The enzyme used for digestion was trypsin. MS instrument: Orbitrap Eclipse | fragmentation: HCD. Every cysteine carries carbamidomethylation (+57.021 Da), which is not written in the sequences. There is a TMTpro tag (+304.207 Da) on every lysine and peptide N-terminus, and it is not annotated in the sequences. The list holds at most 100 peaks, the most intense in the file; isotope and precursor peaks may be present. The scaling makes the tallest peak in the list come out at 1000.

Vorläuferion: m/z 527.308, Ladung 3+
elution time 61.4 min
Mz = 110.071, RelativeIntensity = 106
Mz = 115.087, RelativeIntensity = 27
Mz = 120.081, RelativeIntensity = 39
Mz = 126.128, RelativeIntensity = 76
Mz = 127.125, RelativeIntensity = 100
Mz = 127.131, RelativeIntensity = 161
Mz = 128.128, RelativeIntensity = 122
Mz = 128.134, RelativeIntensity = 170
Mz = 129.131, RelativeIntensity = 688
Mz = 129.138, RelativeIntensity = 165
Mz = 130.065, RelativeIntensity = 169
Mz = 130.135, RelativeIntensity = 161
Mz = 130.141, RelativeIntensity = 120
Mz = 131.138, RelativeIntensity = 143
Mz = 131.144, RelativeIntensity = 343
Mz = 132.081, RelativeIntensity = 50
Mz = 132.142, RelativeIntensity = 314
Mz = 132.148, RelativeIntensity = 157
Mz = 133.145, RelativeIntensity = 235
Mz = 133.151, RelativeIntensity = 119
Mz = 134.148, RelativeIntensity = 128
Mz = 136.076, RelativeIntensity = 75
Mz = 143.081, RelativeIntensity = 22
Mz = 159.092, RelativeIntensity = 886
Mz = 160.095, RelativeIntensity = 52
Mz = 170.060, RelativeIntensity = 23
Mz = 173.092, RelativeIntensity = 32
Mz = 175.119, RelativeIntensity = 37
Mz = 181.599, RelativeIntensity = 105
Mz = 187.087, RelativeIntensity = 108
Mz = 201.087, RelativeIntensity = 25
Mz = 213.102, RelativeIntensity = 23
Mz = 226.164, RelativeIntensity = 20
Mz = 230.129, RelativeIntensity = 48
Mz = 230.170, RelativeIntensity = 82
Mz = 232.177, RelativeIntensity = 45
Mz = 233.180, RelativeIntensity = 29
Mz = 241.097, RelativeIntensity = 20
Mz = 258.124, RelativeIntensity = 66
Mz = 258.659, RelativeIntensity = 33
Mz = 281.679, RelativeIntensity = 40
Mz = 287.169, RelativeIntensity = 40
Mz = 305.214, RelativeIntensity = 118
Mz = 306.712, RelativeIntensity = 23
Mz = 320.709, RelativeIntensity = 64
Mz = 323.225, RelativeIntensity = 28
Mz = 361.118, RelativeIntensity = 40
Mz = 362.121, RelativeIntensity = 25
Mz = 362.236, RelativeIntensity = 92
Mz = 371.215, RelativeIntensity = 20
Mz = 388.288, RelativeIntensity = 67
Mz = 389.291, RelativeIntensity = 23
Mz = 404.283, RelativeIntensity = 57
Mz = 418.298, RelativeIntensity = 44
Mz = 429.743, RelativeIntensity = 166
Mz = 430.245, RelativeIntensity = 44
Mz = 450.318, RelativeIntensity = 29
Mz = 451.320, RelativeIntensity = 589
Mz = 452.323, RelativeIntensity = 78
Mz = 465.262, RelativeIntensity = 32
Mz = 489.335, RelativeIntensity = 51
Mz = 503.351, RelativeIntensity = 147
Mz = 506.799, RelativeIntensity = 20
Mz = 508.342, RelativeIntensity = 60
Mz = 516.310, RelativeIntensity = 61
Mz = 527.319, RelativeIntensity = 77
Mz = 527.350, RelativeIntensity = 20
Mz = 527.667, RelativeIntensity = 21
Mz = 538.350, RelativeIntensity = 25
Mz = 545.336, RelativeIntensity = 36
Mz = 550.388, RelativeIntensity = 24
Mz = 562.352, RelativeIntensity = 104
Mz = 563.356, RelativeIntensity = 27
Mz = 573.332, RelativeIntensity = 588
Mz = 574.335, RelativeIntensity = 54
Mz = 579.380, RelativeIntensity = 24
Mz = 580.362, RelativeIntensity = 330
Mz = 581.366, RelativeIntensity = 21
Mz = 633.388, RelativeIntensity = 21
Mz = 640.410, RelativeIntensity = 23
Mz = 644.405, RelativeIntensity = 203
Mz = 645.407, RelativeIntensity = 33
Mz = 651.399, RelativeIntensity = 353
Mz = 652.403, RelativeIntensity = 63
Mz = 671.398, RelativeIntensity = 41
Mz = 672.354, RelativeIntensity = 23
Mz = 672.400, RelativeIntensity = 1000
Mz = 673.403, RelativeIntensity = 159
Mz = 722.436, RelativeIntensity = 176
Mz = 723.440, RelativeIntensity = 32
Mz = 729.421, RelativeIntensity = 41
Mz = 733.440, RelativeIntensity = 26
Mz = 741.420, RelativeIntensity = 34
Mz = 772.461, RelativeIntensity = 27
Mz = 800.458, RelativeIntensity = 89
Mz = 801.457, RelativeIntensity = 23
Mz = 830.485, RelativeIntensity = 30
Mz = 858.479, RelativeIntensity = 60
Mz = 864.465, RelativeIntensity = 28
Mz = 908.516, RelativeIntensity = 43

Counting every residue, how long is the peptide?
Residues: 10.

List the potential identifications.
GPGGVWAAEK
Chance of being right: 0.99

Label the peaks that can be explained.
| m/z | ion |
|---|---|
| 451.320 | y1 |
| 226.164 | y1 2+ |
| 580.362 | y2 |
| 651.399 | y3 |
| 722.436 | y4 |
| 908.516 | y5 |
| 362.236 | b1 |
| 516.310 | b3 |
| 573.332 | b4 |
| 672.400 | b5 |
| 858.479 | b6 |
| 562.352 | y2-H2O |
| 281.679 | y2-H2O 2+ |
| 633.388 | y3-H2O |
| 545.336 | a4 |
| 644.405 | a5 |
| 830.485 | a6 |
| 115.087 | internal-AA-CO |
| 143.081 | internal-AA |
| 173.092 | internal-AE-CO |
| 201.087 | internal-AE |
| 230.129 | internal-WA-CO |
| 258.124 | internal-WA |
| 159.092 | imm(W) |
| 305.214 | cleaved tag |
| 126.128 | reporter |
| 127.125 | reporter |
| 127.131 | reporter |
| 128.128 | reporter |
| 128.134 | reporter |
| 129.131 | reporter |
| 129.138 | reporter |
| 130.135 | reporter |
| 130.141 | reporter |
| 131.138 | reporter |
| 131.144 | reporter |
| 132.142 | reporter |
| 132.148 | reporter |
| 133.145 | reporter |
| 133.151 | reporter |
| 134.148 | reporter |
| 160.095 | imm(W) 13C |
| 452.323 | y1 13C |
| 563.356 | y2-H2O 13C |
| 574.335 | b4 13C |
| 581.366 | y2 13C |
| 645.407 | a5 13C |
| 652.403 | y3 13C |
| 673.403 | b5 13C |
| 723.440 | y4 13C |

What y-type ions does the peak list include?
y1, y2, y3, y4 and y5.

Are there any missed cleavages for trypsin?
No, none.

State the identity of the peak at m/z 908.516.
You are looking at y5 at m/z 908.516, which corresponds to the last 5 residues (WAAEK), charge 1+.

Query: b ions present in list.
b1, b3, b4, b5 and b6.